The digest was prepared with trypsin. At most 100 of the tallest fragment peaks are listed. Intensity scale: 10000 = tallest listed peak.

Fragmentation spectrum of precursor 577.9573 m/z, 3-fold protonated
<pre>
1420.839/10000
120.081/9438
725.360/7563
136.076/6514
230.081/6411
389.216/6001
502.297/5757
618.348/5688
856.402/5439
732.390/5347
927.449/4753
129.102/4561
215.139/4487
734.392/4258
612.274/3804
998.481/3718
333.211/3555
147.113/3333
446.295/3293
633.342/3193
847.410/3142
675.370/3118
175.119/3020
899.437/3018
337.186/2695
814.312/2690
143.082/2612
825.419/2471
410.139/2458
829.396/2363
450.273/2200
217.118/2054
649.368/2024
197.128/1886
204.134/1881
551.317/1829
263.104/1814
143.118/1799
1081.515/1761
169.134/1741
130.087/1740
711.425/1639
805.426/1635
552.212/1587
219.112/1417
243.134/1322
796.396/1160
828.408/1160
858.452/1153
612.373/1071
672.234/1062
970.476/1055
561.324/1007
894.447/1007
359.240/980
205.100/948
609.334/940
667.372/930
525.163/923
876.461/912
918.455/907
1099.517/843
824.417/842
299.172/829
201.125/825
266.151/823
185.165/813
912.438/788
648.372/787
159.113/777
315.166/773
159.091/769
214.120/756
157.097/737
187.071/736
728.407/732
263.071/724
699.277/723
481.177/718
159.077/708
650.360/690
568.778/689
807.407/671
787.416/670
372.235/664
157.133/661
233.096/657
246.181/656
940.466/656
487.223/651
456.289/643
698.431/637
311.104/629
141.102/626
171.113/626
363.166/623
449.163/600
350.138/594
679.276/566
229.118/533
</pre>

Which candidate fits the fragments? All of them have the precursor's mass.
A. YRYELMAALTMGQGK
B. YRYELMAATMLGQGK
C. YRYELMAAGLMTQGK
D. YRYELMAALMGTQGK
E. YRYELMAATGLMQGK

B - YRYELMAATMLGQGK. Matched b and y ions by option: 11 for A, 14 for B, 10 for C, 10 for D and 12 for E.

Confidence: 99%
Fragment assignments:
  725.360 b5
  136.076 Y immonium
  389.216 y4
  502.297 y5
  856.402 b6
  927.449 b7
  129.102 y1-H2O
  734.392 y7
  612.274 b4
  998.481 b8
  147.113 y1
  633.342 y6
  204.134 y2
  1081.515 b9-H2O
  130.087 y1-NH3
  805.426 y8
  828.408 a6
  858.452 y9-H2O
  970.476 a8
  876.461 y9
  1099.517 b9
  299.172 LGQ internal
  315.166 y3-NH3
  787.416 y8-H2O